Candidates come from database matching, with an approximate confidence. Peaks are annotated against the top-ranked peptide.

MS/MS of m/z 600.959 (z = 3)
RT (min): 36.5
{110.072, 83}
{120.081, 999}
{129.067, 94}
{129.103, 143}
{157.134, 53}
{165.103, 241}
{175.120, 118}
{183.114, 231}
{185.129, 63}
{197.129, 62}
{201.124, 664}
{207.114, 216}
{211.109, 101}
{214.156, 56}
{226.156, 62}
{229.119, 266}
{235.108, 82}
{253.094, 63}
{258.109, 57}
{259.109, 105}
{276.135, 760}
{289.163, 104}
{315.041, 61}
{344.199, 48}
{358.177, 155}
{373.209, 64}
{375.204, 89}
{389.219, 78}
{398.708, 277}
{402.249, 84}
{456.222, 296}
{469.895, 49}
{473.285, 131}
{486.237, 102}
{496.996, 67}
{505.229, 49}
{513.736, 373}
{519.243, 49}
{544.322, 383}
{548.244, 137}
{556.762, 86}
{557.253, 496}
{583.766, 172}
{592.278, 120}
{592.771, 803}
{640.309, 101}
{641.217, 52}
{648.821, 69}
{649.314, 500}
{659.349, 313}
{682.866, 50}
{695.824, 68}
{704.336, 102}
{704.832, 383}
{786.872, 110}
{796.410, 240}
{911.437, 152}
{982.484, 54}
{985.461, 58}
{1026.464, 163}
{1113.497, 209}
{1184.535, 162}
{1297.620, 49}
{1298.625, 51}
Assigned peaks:
Imm-F: 120.081
y11++: 592.771
int FQ: 276.135
a2: 201.124
y12++: 649.314
y10++: 557.253
y13-NH3++: 704.832
y5: 544.322
y9++: 513.736
y6: 659.349
y8++: 456.222
y7++: 398.708
b2: 229.119
y7: 796.410
y10: 1113.497
y11-H2O++: 583.766
y9: 1026.464
y11: 1184.535
b3-H2O: 358.177
y8: 911.437
y10-H2O++: 548.244
y4: 473.285
y1: 175.120
y14++: 786.872
y2: 289.163
y13-H2O++: 704.336
b4-H2O: 486.237
b2-H2O: 211.109
y12-H2O++: 640.309
int VFQ: 375.204
y3: 402.249
Imm-H: 110.072
int FQI: 389.219
int IA: 185.129
int DH: 253.094
int DAA: 258.109
int IA-CO: 157.134
y12 isotope: 1298.625
y12: 1297.620
What it could be:
- EVFQIASN(deam)DHDAAINR (99%)
Molecular formula: C76H117N23O28 | Calculated mass: 1799.8438 Da | Protein match: DCC-interacting protein 13-alpha (APPL1, Q9UKG1) | Location: 131-146 | Organism: Homo sapiens | Precursor neutral mass: 1799.855 Da

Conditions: The sample originates from Homo sapiens. Digestion of the proteins employed trypsin. MS2 fragmentation method: HCD.